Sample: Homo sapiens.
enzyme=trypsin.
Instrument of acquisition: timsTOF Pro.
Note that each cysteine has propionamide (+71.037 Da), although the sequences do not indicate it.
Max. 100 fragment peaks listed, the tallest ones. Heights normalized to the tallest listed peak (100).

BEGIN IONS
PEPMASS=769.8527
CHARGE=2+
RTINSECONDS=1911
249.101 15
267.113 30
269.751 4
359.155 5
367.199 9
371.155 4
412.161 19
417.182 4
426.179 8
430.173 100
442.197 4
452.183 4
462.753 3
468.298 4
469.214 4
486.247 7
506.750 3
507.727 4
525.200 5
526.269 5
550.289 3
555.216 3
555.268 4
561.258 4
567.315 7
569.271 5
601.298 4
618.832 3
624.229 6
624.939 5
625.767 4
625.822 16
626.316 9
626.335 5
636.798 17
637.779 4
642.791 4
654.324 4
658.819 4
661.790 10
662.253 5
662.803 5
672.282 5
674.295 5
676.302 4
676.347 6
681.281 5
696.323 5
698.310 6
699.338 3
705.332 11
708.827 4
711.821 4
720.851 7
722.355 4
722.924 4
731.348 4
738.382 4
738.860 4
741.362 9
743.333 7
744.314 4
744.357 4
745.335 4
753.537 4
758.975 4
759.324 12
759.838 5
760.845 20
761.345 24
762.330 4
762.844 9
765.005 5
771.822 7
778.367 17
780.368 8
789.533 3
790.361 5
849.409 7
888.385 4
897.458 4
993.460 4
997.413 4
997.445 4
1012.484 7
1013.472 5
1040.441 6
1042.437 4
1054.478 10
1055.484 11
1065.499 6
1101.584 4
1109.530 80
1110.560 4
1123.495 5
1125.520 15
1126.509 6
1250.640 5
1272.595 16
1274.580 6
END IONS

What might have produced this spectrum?
EHYPN(+0.98)GVCTVYGK - 98%

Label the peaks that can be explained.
[(367.199, "y3 +YGK"), (567.315, "y5 +TV"), (741.362, "y6 +C"), (897.458, "y8 +GV"), (1012.484, "y9 +N(+0.98)"), (506.750, "y9 2+"), (1109.530, "y10 +P"), (555.268, "y10 2+"), (1272.595, "y11 +Y"), (636.798, "y11 2+"), (705.332, "y12 2+ +H"), (267.113, "b2 +EH"), (430.173, "b3 +Y"), (550.289, "y5-NH3"), (696.323, "y12-H2O 2+"), (249.101, "b2-H2O"), (412.161, "b3-H2O"), (760.845, "precursor-H2O 2+"), (761.345, "precursor-NH3 2+")]

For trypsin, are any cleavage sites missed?
No.